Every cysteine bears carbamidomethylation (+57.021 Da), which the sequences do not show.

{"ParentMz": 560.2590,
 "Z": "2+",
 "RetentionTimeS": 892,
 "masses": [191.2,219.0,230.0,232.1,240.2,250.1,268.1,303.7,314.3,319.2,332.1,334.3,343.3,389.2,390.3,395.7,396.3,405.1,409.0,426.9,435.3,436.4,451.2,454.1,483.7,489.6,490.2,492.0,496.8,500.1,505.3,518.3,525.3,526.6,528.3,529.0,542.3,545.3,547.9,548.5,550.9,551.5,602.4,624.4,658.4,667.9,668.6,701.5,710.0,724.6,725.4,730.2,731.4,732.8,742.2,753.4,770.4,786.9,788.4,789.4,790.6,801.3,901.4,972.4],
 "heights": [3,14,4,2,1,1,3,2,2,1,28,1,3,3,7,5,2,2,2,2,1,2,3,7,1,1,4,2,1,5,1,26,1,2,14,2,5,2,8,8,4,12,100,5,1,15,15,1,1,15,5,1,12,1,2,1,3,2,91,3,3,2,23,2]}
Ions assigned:
mz,ion
390.3,y4+
602.4,y6+
731.4,y7+
788.4,y8+
901.4,y9+
451.2,y9++
219.0,b2+
332.1,b3+
389.2,b4+
518.3,b5+
770.4,y8-H2O+
191.2,a2+
490.2,a5+
551.5,prec-H2O++
789.4,y8+ isotope
First choice: M(ox)ALGEPDASGR
Confidence in the match: confident, 99%
Runners-up: nothing close
PTMs: oxidation on M1; Formula: C44H74N14O18S; Calculated mass: 1118.5026 Da; Precursor mass error: +0.7 ppm; Share of listed intensity explained: 66%; Bonds covered: 5 of 10; Measured neutral mass: 1118.503 Da

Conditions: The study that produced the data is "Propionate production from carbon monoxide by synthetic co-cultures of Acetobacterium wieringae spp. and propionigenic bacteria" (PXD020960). Organisms in this study: Acetobacterium wieringae and Anaerotignum neopropionicum DSM 3847. Sample details: strain: Acetobacterium wieringae strain JM + Anaerotignum neopropionicum DSM 3847; material: cell pellet; treatment: carbon monoxide with 20 mM acetate; medium: basal medium with 1 mM formate, 0.1 g/L yeast extract, 20 mM acetate, CO/N2/CO2 (50:30:20) headspace; time: day 15; extract: SDS lysate, in-gel trypsin digest; fraction: gel slice 1. Proteolysis was carried out with trypsin. Instrument used: LTQ Orbitrap. Fragmentation used: CID. Fragment tolerance: 0.5 m/z.